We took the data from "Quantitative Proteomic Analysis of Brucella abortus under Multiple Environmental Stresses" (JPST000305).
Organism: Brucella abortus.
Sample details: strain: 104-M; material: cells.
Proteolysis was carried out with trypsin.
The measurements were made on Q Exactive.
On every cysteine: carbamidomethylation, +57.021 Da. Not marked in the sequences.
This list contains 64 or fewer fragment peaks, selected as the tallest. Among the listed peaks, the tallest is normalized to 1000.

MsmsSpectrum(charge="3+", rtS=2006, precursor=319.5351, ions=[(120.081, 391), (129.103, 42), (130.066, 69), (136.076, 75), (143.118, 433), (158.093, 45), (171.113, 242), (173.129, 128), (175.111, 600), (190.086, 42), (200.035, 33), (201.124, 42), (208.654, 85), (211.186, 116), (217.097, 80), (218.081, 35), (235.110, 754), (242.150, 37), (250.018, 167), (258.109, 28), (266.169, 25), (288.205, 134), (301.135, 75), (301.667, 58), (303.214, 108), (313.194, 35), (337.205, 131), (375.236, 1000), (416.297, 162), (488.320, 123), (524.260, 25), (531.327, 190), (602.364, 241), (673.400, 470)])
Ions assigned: 303.214 y2 +KR, 416.297 y3 +L, 208.654 y3++, 531.327 y4 +D, 266.169 y4++, 602.364 y5 +A, 673.400 y6 +A, 337.205 y6++, 171.113 b2 +LG, 158.093 y1-NH3, 143.118 a2, 242.150 int(GLA), 258.109 int(AAD)
Possible sequences: {"LGLAADLKR": 0.99}
Modified residues: none
Molecular formula: C42H77N13O12
Calculated mass: 955.5815 Da
Explained intensity: 35%
Bond coverage: 6 of 8
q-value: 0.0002
Protein match: Chaperone protein ClpB (clpB, Q57B27)
Protein positions: 470-478
Observed mass: 955.583 Da
Order not fixed by the main ion series: L1-G2, K8-R9